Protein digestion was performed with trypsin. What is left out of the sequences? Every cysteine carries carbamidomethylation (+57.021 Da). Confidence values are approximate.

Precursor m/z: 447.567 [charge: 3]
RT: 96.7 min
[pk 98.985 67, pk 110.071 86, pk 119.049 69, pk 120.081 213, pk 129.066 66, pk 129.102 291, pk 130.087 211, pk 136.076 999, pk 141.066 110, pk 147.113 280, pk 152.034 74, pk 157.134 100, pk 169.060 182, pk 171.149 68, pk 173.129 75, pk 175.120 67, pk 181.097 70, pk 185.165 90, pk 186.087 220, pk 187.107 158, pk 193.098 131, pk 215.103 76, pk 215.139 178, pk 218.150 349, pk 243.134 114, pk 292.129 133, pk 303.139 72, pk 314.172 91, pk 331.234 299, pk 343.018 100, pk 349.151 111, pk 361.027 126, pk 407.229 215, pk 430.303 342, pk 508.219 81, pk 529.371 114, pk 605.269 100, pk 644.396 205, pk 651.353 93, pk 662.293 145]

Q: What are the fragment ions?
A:
- y1-H2O, 129.10
- y1-NH3, 130.09
- imm. Y, 136.08
- y1, 147.11
- b2-NH3, 169.06
- b2, 186.09
- internal-DV-CO, 187.11
- internal-DV, 215.10
- y2, 218.15
- internal-QY, 292.13
- internal-DVV, 314.17
- y3, 331.23
- b3, 349.15
- y4, 430.30
- y5, 529.37
- y6, 644.40

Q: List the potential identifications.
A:
  GQYQGYDVVIAK - 99%

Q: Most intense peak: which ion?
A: The peak at m/z 136.076 is assigned to imm. Y, which represents the immonium ion of tyrosine.

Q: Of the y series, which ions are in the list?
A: y1, y2, y3, y4, y5 and y6.

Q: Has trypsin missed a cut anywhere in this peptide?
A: None present.

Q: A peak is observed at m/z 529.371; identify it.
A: For m/z 529.371, the assignment is y5: the last 5 residues (VVIAK), charge 1+.